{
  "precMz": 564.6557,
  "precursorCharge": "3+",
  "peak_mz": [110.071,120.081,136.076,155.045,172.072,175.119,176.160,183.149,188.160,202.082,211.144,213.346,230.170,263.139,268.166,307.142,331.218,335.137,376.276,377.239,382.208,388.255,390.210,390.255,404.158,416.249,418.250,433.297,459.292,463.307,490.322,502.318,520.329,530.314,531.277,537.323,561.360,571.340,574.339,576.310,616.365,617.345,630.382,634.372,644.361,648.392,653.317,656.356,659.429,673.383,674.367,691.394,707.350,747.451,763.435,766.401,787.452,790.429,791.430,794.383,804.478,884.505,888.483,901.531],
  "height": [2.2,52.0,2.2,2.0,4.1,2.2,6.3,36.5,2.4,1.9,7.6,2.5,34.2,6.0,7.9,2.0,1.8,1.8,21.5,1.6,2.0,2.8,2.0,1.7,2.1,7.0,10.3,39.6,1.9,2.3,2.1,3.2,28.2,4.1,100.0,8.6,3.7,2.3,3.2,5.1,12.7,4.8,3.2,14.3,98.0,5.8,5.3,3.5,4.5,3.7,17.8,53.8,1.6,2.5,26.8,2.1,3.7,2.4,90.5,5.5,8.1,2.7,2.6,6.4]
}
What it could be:
1. (tmt)-WDLFPIGNSGK(tmt) 0.99
Calculated monoisotopic mass: 1690.9448 Da
Share of listed intensity explained: 85%
Bond coverage: 10 of 10
Taxon: Homo sapiens
Peptide ends: one end was not made by the enzyme
What each peak is: [(531.277, "b2"), (644.361, "b3"), (791.430, "b4"), (691.394, "y5"), (120.081, "imm(F)"), (433.297, "y2"), (183.149, "internal PI-CO"), (230.170, "whole tag"), (520.329, "y3"), (763.435, "a4"), (376.276, "y1"), (674.367, "y5-NH3"), (634.372, "y4"), (616.365, "a3"), (804.478, "y6"), (268.166, "internal PIG"), (211.144, "internal PI"), (416.249, "b1"), (901.531, "y7"), (617.345, "y4-NH3"), (172.072, "internal GN"), (787.452, "y6-NH3"), (673.383, "y5-H2O"), (502.318, "y3-H2O"), (388.255, "a1"), (884.505, "y7-NH3"), (888.483, "b5"), (382.208, "internal PIGN"), (202.082, "internal NS")]

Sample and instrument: Species of origin: Homo sapiens. Experimental condition: material: esophageal biopsy; multiplexed: Barrett's esophagus, paired adjacent normal and non-Barrett's control biopsies. Proteins were digested with trypsin. Measurements were performed with Q Exactive HF-X as the instrument. Fragment peaks have been charge-reduced to 1+ wherever their charge could be determined.